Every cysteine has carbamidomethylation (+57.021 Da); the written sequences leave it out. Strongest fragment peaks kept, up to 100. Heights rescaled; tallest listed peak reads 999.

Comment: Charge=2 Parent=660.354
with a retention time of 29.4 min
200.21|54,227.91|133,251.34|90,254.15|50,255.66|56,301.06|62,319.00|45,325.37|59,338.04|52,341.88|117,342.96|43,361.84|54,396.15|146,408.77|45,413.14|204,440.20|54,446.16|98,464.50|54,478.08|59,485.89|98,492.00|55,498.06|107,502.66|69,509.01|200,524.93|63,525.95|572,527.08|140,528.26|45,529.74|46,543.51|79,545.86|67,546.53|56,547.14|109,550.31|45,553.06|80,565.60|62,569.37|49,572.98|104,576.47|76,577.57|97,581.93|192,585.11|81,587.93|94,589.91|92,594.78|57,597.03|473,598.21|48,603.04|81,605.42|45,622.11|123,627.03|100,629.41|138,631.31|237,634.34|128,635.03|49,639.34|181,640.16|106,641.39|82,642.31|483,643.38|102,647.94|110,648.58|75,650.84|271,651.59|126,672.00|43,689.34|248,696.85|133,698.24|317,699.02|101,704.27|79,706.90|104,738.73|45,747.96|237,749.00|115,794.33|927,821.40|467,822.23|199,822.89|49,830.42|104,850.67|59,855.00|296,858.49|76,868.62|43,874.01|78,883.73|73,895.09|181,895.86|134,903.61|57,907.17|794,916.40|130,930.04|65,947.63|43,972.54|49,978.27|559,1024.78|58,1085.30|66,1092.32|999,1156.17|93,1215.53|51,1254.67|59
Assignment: NLNAIYNADLAK, probability 99%
Chemical formula: C58H94N16O19 | Monoisotopic mass: 1318.6881 Da | Protein: Heliorhodopsin HeR (C8U37_10652, A0A2T5IM70) | Position in protein: 95-106 | Organism: Trichococcus patagoniensis | Measured neutral mass: 1318.693 Da | Order not fixed by the main ion series: N1-L2, N7-A8, D9-K12
Explained peaks: 227.91 b2 | 341.88 b3 | 396.15 b4-NH3 | 413.14 b4 | 446.16 y4 | 498.06 a5 | 509.01 b5-NH3 | 525.95 b5 | 527.08 b5 13C | 631.31 y6 | 689.34 b6 | 794.33 y7 | 907.17 y8 | 978.27 y9 | 1085.30 b10-NH3 | 1092.32 y10

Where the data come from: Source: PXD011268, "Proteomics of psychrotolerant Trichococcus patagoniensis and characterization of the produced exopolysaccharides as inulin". Origin (species): Trichococcus patagoniensis. Experimental condition: strain: DSM 18806T; material: cells; treatment: growth at 30 °C; extract: French press lysate, in-gel tryptic digest; fraction: gel slice d. Peptides were generated by digestion with trypsin. MS instrument: LTQ Orbitrap | fragmentation: CID. Expect fragment mass errors of up to 0.5 m/z.